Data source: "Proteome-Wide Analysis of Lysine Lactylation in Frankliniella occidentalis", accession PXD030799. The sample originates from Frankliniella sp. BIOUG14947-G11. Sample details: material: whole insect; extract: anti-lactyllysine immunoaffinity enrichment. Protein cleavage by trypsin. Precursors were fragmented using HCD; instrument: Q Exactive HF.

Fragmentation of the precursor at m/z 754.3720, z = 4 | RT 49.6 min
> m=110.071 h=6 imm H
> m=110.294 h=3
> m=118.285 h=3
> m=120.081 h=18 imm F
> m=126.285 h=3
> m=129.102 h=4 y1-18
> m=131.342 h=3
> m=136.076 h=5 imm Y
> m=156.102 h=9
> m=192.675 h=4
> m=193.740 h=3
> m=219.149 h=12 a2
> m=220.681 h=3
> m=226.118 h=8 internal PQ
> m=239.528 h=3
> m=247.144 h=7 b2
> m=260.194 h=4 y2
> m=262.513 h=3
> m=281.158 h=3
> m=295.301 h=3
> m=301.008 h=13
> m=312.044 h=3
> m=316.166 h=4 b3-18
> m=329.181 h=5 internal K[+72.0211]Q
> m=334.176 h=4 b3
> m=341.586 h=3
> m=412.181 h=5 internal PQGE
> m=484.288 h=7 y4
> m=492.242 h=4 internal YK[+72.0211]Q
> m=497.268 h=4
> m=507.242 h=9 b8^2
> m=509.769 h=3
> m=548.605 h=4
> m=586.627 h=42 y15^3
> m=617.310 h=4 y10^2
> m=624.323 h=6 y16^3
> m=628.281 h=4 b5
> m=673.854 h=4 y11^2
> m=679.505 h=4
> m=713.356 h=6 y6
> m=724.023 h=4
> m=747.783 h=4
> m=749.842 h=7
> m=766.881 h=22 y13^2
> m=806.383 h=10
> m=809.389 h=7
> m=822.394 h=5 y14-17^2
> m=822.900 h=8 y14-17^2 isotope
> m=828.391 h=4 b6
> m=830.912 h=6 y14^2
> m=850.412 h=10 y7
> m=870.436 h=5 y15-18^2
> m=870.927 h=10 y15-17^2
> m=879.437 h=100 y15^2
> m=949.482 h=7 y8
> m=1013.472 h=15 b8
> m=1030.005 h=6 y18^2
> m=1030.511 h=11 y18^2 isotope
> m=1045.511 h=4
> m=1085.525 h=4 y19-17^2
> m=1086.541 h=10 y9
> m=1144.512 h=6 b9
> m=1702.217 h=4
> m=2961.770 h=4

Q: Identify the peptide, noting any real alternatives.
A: FVSMYK[+72.0211]QGMLPQGEIFHVHNDSHLK
Probability correct: 90%

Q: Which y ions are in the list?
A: y2, y4, y6, y7, y8, y9, y10, y11, y13, y14, y15, y16 and y18.

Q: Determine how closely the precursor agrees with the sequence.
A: The expected m/z is 754.3717, making the error +0.3 ppm.